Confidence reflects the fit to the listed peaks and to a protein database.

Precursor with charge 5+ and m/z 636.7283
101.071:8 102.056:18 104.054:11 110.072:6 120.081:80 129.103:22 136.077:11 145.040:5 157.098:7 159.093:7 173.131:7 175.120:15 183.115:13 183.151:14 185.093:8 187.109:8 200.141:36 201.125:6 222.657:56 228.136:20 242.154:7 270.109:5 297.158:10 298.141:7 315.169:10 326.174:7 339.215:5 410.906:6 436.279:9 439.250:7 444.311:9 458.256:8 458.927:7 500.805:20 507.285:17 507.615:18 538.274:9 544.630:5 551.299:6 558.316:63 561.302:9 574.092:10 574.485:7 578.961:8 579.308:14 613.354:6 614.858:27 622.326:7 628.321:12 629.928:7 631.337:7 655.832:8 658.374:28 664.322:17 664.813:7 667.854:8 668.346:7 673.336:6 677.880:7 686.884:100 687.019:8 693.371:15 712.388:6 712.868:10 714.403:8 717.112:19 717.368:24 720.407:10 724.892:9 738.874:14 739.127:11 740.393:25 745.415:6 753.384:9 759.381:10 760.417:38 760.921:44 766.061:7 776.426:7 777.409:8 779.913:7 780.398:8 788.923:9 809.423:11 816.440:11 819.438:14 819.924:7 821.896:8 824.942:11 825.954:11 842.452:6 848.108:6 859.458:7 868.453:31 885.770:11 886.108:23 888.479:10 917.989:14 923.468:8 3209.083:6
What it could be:
  QVSPLDDEFAKDVSEFGSLDELKADIRR (confidence 99%)
Bonds covered: 17 of 27; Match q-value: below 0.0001; From protein: Trigger factor (tig, A0A8S0Y1G2); Protein positions: 246-273; Taxon: Acididesulfobacillus acetoxydans; Residues the ladder does not order: Q1-V2, D6-A10, K11-D12, L22-D25, I26-R27
Fragment matches: y12++ 686.884, F immonium 120.081, y9++ 558.316, y3++ 222.657, y13++ isotope 760.921, y13++ 760.417, a2+ 200.141, y15++ 868.453, y11++ 658.374, y10++ 614.858, y23+++ isotope 886.108, b2+ 228.136, y8++ 500.805, y13+++ isotope 507.615, E immonium 102.056, b12-H2O++ 664.322, y13+++ 507.285, y18+++ 693.371, y1+ 175.120, y16++ 917.989, y15+++ 579.308, internal SL-H2O 183.115, y23+++ 885.770, y14++ 824.942, b3-H2O+ 297.158, b3+ 315.169, y7++ 436.279, y3+ 444.311, a1+ 101.071, y12+++ 458.256, y24+++ 923.468, internal SP 185.093, b15-H2O++ 821.896, internal VS 187.109, internal SP-CO 157.098, b3-NH3+ 298.141, b12-NH3++ 664.813, y15-H2O++ 859.458, b6-H2O+ 622.326, internal PLD 326.174, y11+++ 439.250, internal SL-CO 173.131, y12-H2O++ 677.880, internal SL 201.125

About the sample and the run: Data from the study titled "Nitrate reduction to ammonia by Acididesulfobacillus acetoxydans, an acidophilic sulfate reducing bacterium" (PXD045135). Sample origin: Acididesulfobacillus acetoxydans. The sample: strain: DSM 29876; material: cells; medium: anoxic basal medium with glycerol and yeast extract; time: mid-exponential phase; treatment: nitrate as electron acceptor (20 mM nitrate). The digest was prepared with trypsin. Mass spectrometer: Orbitrap Exploris 480. Fragmentation method: HCD.